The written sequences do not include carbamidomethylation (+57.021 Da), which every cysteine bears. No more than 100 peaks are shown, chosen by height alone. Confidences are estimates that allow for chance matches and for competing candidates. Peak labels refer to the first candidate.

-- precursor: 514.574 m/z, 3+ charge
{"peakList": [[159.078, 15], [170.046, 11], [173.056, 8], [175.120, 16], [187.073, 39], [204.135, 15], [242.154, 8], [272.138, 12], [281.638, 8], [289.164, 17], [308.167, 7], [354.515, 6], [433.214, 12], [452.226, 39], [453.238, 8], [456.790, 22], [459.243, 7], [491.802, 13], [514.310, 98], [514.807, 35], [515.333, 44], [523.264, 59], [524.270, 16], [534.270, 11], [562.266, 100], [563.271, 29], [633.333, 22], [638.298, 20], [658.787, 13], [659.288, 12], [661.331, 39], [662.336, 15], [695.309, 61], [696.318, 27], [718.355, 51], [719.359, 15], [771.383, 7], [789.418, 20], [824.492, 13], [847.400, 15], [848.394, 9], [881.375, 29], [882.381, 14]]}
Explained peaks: 175.120 (y1), 289.164 (y2), 452.226 (y3), 523.264 (y4), 638.298 (y5), 695.309 (y6), 881.375 (y8), 433.214 (b3), 661.331 (b5), 718.355 (b6), 847.400 (b7), 272.138 (y2-NH3), 633.333 (a5), 159.078 (int(GE-CO)), 173.056 (int(GD)), 187.073 (int(GE)), 524.270 (y4 isotope), 662.336 (b5 isotope), 696.318 (y6 isotope), 719.359 (b6 isotope), 882.381 (y8 isotope)
Sequences that fit:
- REFDIGEGDAYNR (0.99)
Theoretical neutral mass: 1540.6906 Da
Cleavages seen: 9 of 12
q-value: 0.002
Source protein: Outer membrane protein assembly factor BamA (bamA, A0ABX6EGE8)
Neutral mass: 1540.700 Da
Stretches of unproven order: R1-F3, D4-I5

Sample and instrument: The study's record names Methylocystis rosea SV97 and Methylocapsa palsarum. Recorded for this sample: strain: MG08; material: cells from filter culture. Cleaved with trypsin. How were the spectra acquired? On Orbitrap Exploris 480, using HCD.